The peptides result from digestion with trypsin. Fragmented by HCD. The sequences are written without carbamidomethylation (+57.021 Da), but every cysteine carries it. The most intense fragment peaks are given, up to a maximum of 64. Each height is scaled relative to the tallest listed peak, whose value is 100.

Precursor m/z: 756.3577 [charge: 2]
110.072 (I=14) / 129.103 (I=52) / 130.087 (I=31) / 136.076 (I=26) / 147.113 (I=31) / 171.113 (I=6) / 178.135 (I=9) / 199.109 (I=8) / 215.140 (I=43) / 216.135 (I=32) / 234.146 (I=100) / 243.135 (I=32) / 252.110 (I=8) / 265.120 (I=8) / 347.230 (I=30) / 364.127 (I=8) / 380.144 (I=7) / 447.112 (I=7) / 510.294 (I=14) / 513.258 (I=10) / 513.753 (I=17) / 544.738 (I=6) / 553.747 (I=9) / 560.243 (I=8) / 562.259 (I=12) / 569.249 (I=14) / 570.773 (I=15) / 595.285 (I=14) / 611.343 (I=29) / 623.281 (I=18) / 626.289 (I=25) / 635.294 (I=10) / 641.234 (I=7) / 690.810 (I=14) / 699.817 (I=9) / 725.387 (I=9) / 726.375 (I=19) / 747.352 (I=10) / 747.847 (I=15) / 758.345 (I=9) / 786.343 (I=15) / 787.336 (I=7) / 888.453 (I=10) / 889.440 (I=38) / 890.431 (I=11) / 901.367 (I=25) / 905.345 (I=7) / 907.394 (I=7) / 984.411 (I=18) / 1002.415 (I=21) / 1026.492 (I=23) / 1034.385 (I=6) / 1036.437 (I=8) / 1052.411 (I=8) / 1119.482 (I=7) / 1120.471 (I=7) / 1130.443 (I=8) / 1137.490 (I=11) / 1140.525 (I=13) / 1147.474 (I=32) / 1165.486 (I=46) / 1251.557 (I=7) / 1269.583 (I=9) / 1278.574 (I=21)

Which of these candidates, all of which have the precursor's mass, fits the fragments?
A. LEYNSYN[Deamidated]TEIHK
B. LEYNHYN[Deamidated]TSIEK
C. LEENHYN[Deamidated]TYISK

The answer is C. Compare the matched b and y ions: 5 for A, 6 for B and 21 for C.

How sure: 99%
What each peak is: y1+ (147.113), y2+ (234.146), y3+ (347.230), y4+ (510.294), y5+ (611.343), y6+ (726.375), y7+ (889.440), y8+ (1026.492), y8++ (513.753), y9+ (1140.525), y9++ (570.773), y10+ (1269.583), y10++ (635.294), y11++ (699.817), b2+ (243.135), b5+ (623.281), b6+ (786.343), b7+ (901.367), b8+ (1002.415), b9+ (1165.486), b10+ (1278.574), y1-H2O+ (129.103), y1-NH3+ (130.087), y2-H2O+ (216.135), y9-NH3++ (562.259), y10-H2O+ (1251.557), y10-H2O++ (626.289), y11-H2O++ (690.810), b8-H2O+ (984.411), b9-H2O+ (1147.474), a2+ (215.140), a5+ (595.285), a6+ (758.345), a9+ (1137.490), precursor-H2O++ (747.352), precursor-NH3++ (747.847), NH internal (252.110), TY internal (265.120), YN[Deamidated]T internal (380.144), Imm-H (110.072), Imm-Y (136.076)